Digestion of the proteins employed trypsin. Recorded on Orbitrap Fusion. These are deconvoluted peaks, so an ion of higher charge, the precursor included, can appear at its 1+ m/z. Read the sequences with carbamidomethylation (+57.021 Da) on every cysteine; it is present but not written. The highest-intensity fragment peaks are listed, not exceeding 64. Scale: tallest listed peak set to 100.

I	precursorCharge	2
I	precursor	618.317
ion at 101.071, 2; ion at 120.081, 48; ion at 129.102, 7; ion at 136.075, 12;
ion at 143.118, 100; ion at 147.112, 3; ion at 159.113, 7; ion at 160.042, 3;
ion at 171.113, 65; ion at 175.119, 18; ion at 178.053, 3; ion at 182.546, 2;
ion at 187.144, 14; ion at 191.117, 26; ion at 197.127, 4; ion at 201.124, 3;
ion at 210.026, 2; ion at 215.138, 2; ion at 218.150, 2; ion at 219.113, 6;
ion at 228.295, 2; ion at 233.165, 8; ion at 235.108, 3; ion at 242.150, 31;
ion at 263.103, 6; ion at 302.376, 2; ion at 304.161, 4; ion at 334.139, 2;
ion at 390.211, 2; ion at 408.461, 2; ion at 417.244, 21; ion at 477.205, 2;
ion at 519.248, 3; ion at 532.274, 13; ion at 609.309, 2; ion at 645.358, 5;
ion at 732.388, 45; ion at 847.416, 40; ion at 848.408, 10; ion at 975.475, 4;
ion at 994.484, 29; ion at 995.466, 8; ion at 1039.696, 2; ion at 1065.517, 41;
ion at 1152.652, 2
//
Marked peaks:
175.119: y1
304.161: y2
417.244: y3
532.274: y4
645.358: y5
732.388: y6
847.416: y7
994.484: y8
1065.517: y9
171.113: b2
242.150: b3
143.118: a2
609.309: precursor-18^2
191.117: internal AF-28
201.124: internal SL
219.113: internal AF
235.108: internal FD-28
263.103: internal FD
334.139: internal AFD
120.081: imm. F
Top candidate: GIAFDSLDLER - 0.99
Monoisotopic mass: 1234.6194 Da; Matched intensity: 82%; Cleavages seen: 9 of 10; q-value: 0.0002; Precursor neutral mass: 1234.619 Da; Order not fixed by the main ion series: G1-I2